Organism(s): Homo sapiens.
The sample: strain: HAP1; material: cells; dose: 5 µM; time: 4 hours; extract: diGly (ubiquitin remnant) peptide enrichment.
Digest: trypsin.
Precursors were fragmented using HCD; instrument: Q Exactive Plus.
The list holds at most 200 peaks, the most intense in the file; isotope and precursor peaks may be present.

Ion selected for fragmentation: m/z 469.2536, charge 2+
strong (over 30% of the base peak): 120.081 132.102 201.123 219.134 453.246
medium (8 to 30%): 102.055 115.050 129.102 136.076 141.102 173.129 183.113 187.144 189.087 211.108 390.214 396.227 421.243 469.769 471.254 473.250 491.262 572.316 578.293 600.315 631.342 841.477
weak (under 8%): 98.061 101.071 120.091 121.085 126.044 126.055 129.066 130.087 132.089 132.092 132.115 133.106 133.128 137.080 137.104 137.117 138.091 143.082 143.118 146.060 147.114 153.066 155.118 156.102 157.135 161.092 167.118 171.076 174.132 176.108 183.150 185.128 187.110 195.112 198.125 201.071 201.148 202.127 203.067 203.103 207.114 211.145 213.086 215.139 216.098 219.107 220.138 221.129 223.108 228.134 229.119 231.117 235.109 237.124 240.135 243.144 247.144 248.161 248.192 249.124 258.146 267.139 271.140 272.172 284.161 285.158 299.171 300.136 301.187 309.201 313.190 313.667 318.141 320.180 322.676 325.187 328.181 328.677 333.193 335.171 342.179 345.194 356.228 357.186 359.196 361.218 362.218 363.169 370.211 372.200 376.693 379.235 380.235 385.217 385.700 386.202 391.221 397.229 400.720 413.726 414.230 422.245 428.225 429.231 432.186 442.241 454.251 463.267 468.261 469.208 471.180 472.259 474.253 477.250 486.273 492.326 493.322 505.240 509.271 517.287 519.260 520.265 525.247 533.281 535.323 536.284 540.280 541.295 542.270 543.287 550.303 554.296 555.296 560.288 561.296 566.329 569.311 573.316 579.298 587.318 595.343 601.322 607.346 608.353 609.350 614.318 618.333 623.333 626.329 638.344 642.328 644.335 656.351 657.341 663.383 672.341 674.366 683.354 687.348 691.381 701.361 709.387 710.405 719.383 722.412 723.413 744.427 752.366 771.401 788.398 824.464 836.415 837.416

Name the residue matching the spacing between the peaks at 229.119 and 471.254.
For a gap of 242.135, the match is lysine (K) with a diglycine remnant of ubiquitin, with residue mass 242.138.

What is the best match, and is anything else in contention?
EVK(+114.04)FTSL
Confidence: 98%
Next best: n/a

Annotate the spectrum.
* 132.102 = y1
* 219.134 = y2
* 201.123 = a2
* 120.081 = imm(F)
* 453.246 = b3-H2O
* 491.262 = internal K(+114.04)FT
* 390.214 = internal K(+114.04)F
* 600.315 = b4-H2O
* 102.055 = a1
* 189.087 = internal TS
* 578.293 = internal K(+114.04)FTS
* 211.108 = b2-H2O
* 473.250 = internal K(+114.04)FT-H2O
* 471.254 = b3
* 362.218 = internal K(+114.04)F-CO
* 171.076 = internal TS-H2O
* 709.387 = y5
* 249.124 = internal FT
* 454.251 = b3-H2O+i
* 229.119 = b2
* 161.092 = internal TS-CO
* 601.322 = b4-H2O+i
* 221.129 = internal FT-CO
* 220.138 = y2+i
* 202.127 = a2+i
* 133.106 = y1+i
* 701.361 = b5-H2O
* 391.221 = internal K(+114.04)F+i
* 579.298 = internal K(+114.04)FTS+i
* 474.253 = internal K(+114.04)FT-H2O+i
* 320.180 = y3
* 472.259 = b3+i
* 691.381 = y5-H2O
* 788.398 = b6-H2O
* 121.085 = imm(F)+i

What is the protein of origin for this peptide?
Membrane cofactor protein (CD46, P15529), residues 386 to 392.